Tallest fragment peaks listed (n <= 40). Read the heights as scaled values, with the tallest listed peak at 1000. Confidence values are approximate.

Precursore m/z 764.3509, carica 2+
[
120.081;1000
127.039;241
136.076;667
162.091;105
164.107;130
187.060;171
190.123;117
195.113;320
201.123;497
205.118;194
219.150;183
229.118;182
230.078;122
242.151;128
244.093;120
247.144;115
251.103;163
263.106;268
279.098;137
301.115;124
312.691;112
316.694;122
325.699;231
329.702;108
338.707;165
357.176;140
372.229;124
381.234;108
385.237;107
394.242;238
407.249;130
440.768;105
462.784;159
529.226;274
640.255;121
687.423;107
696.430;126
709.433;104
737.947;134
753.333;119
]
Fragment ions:
* 120.081 = Imm-F
* 136.076 = Imm-Y
* 201.123 = a2
* 529.226 = b5
* 205.118 = y2
* 229.118 = b2
* 357.176 = int. LQD
* 301.115 = int. DNA
* 640.255 = b6-NH3
* 753.333 = b7-NH3
Call: DIDNAQLQDYFVS
Reliability: weak, 50%
Competing matches: none found
Observed mass: 1526.687 Da

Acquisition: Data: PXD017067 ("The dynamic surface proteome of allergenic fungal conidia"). The proteins underwent trypsin digestion. Instrument: Q Exactive.